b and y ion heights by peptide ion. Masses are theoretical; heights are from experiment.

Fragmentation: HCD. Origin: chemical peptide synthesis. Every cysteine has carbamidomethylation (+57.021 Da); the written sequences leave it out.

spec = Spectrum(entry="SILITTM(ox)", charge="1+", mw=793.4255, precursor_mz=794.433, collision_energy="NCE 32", m_z=np.array([166.053,201.123,267.101,314.207,368.149,427.292,481.233,528.339,594.317]), intensity=np.array([52.00,50.98,50.98,100.00,30.00,10.00,15.00,6.00,5.00]), ann=["y1+","b2+","y2+","b3+","y3+","b4+","y4+","b5+","y5+"])

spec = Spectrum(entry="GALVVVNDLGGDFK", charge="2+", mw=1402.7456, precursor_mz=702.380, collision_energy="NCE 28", m_z=np.array([129.066,242.150,294.181,341.218,409.208,440.287,466.230,482.740,523.251,539.355,581.809,636.335,751.362,865.405,964.473,1063.542,1162.610]), intensity=np.array([1.00,71.00,8.00,46.00,2.00,22.00,5.00,1.00,14.00,4.00,3.00,13.00,10.00,43.99,85.01,100.00,23.00]), ann=["b2+","b3+","y2+","b4+","y3+","b5+","y4+","y9++","y5+","b6+","y11++","y6+","y7+","y8+","y9+","y10+","y11+"])

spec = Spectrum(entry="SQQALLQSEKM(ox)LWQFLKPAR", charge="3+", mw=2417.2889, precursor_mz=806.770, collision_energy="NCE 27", m_z=np.array([216.098,343.209,344.156,415.194,471.304,528.278,584.388,630.816,641.362,731.456,825.445,844.427,859.515,889.475,917.961,946.017,1002.559,1038.077,1045.594,1102.106]), intensity=np.array([75.00,50.00,37.50,50.00,25.00,37.50,25.00,25.00,25.00,37.50,37.50,12.50,37.50,62.50,12.50,100.00,62.50,75.00,25.00,75.00]), ann=["b2+","y3+","b3+","b4+","y4+","b5+","y5+","b11++","b6+","y6+","y13++","b14++","y7+","y14++","b15++","y15++","y16++","y17++","y8+","y18++"])

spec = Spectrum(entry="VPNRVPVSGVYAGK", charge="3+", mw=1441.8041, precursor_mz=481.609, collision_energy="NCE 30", m_z=np.array([147.113,197.128,204.134,234.140,275.171,283.674,332.200,341.182,438.235,453.761,467.272,537.303,566.341,566.827,594.325,623.849,663.394,672.375,681.357,762.462,780.425,877.478,906.516,1005.584]), intensity=np.array([5.00,5.00,14.00,8.00,14.00,7.00,23.00,3.00,18.99,5.00,17.00,4.00,14.00,2.00,13.00,29.00,9.00,100.00,40.99,3.00,5.00,8.00,10.00,2.00]), ann=["y1+","b2+","y2+","b4++","y3+","b5++","b6++","y7++","y4+","b9++","b4+","y5+","b5+","y11++","y6+","y12++","b6+","y13++","y7+","b7+","y8+","y9+","b9+","b10+"])

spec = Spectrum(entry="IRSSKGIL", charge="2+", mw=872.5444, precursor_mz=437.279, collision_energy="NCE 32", m_z=np.array([132.102,245.186,270.192,286.679,315.190,371.732,380.737,444.257,572.352,629.373,742.457,760.468]), intensity=np.array([21.00,9.00,8.00,5.00,33.01,56.01,33.01,10.00,81.01,100.00,22.00,9.00]), ann=["y1+","y2+","b2+","b5++","b6++","b7++","y7++","b4+","b5+","b6+","b7+","y7+"])

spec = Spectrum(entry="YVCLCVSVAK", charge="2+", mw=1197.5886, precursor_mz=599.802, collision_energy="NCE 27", m_z=np.array([147.113,218.150,263.139,317.218,404.250,423.170,468.736,503.319,518.270,663.349,776.433,936.464,1035.533]), intensity=np.array([3.00,5.00,21.00,1.00,7.00,13.00,29.00,6.00,5.00,25.00,27.00,100.00,7.00]), ann=["y1+","y2+","b2+","y3+","y4+","b3+","y8++","y5+","y9++","y6+","y7+","y8+","y9+"])

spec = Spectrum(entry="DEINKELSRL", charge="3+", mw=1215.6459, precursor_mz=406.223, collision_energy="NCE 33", m_z=np.array([132.102,244.663,245.077,288.203,358.161,373.232,375.235,430.253,486.795,488.319,551.317,617.362,729.341,745.457,859.500]), intensity=np.array([15.00,2.00,47.00,7.00,3.00,31.01,100.00,54.98,21.00,83.98,4.00,75.00,4.00,24.00,12.00]), ann=["y1+","y4++","b2+","y2+","b3+","y6++","y3+","y7++","y8++","y4+","y9++","y5+","b6+","y6+","y7+"])

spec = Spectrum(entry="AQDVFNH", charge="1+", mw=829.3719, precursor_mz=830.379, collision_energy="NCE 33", m_z=np.array([156.077,200.103,270.120,315.130,414.198,417.188,516.257,561.267,631.283]), intensity=np.array([89.01,33.01,73.00,100.00,37.01,54.98,28.00,11.00,14.00]), ann=["y1+","b2+","y2+","b3+","b4+","y3+","y4+","b5+","y5+"])

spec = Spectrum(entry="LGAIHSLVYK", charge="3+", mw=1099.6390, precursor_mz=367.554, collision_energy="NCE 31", m_z=np.array([147.113,171.113,242.150,246.650,290.166,310.176,373.713,409.245,430.255,465.774,492.293,494.285,522.329,579.325,609.361,692.409,746.420,859.504]), intensity=np.array([83.98,14.00,9.00,1.00,11.00,100.00,83.01,29.00,15.00,6.00,2.00,18.99,18.01,39.99,60.99,2.00,49.00,6.00]), ann=["y1+","b2+","b3+","b5++","b6++","y2+","y6++","y3+","y7++","y8++","b5+","y9++","y4+","b6+","y5+","b7+","y6+","y7+"])

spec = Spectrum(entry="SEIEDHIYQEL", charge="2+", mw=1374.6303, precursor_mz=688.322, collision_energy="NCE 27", m_z=np.array([132.102,217.082,261.145,330.166,389.203,459.209,494.225,552.266,558.254,574.235,580.285,622.775,711.294,802.409,824.378,917.436,987.442,1046.479,1115.500,1159.563,1244.543]), intensity=np.array([38.89,91.11,20.00,13.33,12.22,4.44,6.67,5.55,31.10,1.11,4.44,24.44,35.55,3.33,65.58,7.78,92.24,21.11,100.00,27.78,45.56]), ann=["y1+","b2+","y2+","b3+","y3+","b4+","b8++","y4+","b9++","b5+","y9++","b10++","b6+","y6+","b7+","y7+","b8+","y8+","b9+","y9+","b10+"])

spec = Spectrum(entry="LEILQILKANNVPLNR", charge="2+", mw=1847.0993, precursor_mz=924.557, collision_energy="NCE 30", m_z=np.array([175.119,243.134,356.218,469.302,499.299,597.361,598.367,690.410,710.445,712.410,746.952,803.494,823.529,826.453,897.490,1022.661,1025.585,1138.669,1251.753,1349.815,1379.812,1492.896]), intensity=np.array([12.50,50.00,62.50,31.25,100.00,43.75,18.75,12.50,37.50,6.25,25.00,25.00,12.50,31.25,81.25,12.50,62.50,62.50,31.25,12.50,18.75,6.25]), ann=["y1+","b2+","b3+","b4+","y4+","b5+","y5+","y12++","b6+","y6+","y13++","y14++","b7+","y7+","y8+","b9+","y9+","y10+","y11+","b12+","y12+","y13+"])

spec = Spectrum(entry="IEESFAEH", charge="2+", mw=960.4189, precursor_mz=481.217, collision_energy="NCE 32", m_z=np.array([156.077,243.134,252.116,285.119,295.632,356.156,372.177,503.225,590.257,719.299,848.342]), intensity=np.array([100.00,45.00,1.00,30.00,2.00,36.01,3.00,17.00,29.00,38.99,34.01]), ann=["y1+","b2+","y4++","y2+","y5++","y3+","b3+","y4+","y5+","y6+","y7+"])

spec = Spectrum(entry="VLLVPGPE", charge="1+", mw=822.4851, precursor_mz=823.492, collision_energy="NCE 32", m_z=np.array([213.160,245.113,302.135,326.244,399.187,425.312,498.256]), intensity=np.array([24.00,38.99,18.99,28.00,100.00,2.00,5.00]), ann=["b2+","y2+","y3+","b3+","y4+","b4+","y5+"])